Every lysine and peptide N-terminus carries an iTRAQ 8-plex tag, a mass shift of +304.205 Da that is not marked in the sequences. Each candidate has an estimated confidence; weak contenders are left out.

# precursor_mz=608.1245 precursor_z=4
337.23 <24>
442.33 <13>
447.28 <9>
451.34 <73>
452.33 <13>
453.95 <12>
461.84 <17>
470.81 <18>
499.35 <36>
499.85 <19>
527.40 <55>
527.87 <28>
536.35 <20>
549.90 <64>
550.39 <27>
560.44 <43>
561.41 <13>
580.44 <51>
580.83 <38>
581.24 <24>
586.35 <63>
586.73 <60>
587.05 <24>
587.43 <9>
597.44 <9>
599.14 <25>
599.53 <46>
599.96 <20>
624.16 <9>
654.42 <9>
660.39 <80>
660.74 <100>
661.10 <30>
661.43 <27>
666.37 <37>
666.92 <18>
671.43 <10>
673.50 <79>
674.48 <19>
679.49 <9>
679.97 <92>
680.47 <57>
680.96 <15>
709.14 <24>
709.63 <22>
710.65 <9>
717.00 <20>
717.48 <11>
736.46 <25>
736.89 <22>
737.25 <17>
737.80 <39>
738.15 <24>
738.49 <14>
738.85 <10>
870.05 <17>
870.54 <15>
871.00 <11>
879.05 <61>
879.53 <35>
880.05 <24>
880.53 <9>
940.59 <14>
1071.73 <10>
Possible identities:
* AAILPTSIFLTNKK [99%]
Modified residues: only the fixed ones; Monoisotopic mass: 2428.5185 Da; Share of listed intensity explained: 34%; Neutral mass: 2428.469 Da
Assigned peaks:
mz,ion
447.28,b2
451.34,y1
452.33,y1 iso1
499.35,y3^2
527.40,b8-H2O^2
536.35,b8^2
549.90,y4^2
560.44,b3
561.41,b3 iso1
586.73,y10^3
666.37,b10^2
673.50,b4
674.48,b4 iso1
717.00,b11^2
736.46,y7^2
879.05,y10^2
1071.73,b8

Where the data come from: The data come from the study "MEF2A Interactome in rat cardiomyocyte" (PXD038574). The sample was taken from Rattus norvegicus. Sample details: strain: Sprague Dawley; material: primary neonatal cardiomyocytes; treatment: anti-Flag immunoprecipitation; medium: DMEM/F12 with 10% fetal bovine serum; mixed conditions: 3 Flag-MEF2A transfected and 3 non-transfected control IPs. Digestion enzyme: trypsin. Run on Orbitrap Fusion, fragmented with CID. The fragment scans are low resolution (about ±0.5 m/z).